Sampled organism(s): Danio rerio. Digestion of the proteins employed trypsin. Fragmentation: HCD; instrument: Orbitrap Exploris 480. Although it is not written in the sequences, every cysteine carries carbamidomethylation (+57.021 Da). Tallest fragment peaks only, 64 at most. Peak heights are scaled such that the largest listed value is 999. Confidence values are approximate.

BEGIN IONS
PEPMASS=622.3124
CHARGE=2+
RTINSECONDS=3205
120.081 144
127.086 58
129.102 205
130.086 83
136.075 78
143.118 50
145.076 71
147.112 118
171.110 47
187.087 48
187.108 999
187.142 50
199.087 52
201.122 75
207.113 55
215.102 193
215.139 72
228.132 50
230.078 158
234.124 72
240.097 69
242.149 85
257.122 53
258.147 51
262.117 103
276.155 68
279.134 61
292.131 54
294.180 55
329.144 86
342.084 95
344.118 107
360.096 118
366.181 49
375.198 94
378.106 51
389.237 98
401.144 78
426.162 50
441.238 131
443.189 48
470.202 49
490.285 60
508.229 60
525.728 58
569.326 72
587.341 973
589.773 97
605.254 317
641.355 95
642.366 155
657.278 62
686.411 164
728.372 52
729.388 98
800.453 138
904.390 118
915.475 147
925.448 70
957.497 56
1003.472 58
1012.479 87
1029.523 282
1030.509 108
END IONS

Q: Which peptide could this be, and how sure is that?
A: DVNDNVPTLEK - 0.99

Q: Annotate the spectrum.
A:
m/z 147.112: y1
m/z 276.155: y2
m/z 389.237: y3
m/z 490.285: y4
m/z 587.341: y5
m/z 686.411: y6
m/z 800.453: y7
m/z 915.475: y8
m/z 1029.523: y9
m/z 215.102: b2
m/z 329.144: b3
m/z 657.278: b6
m/z 129.102: y1-H2O
m/z 130.086: y1-NH3
m/z 258.147: y2-H2O
m/z 569.326: y5-H2O
m/z 1012.479: y9-NH3
m/z 426.162: b4-H2O
m/z 187.108: a2
m/z 187.142: internal TL-CO
m/z 215.139: internal TL
m/z 230.078: internal ND
m/z 344.118: internal NDN
m/z 443.189: internal VNDN